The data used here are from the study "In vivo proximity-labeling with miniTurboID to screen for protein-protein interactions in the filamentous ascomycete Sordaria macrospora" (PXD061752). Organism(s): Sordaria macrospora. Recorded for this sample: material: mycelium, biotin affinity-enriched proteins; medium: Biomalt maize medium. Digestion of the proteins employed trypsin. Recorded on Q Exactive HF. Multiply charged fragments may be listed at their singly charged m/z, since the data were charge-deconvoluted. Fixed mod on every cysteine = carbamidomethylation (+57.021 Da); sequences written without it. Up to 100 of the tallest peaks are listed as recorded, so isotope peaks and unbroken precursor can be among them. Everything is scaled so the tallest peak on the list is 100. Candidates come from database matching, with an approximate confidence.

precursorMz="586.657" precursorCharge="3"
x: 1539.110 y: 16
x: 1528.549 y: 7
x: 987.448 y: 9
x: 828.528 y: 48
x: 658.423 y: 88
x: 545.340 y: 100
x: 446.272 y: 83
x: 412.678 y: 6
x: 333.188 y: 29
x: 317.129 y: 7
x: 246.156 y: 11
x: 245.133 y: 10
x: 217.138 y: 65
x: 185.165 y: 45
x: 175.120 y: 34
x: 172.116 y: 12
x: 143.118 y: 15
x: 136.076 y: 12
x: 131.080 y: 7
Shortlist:
  MIGGASQADVGILVISAR (firm)
Monoisotopic mass: 1756.9506 Da
Bonds covered: 9 of 17
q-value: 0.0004
Organism: Sordaria macrospora
Measured neutral mass: 1756.949 Da
Fragment assignments: 175.120 is y_1, 217.138 is a_2, 245.133 is b_2, 246.156 is y_2, 333.188 is y_3, 446.272 is y_4, 545.340 is y_5, 658.423 is y_6, 828.528 is y_8, 987.448 is b_11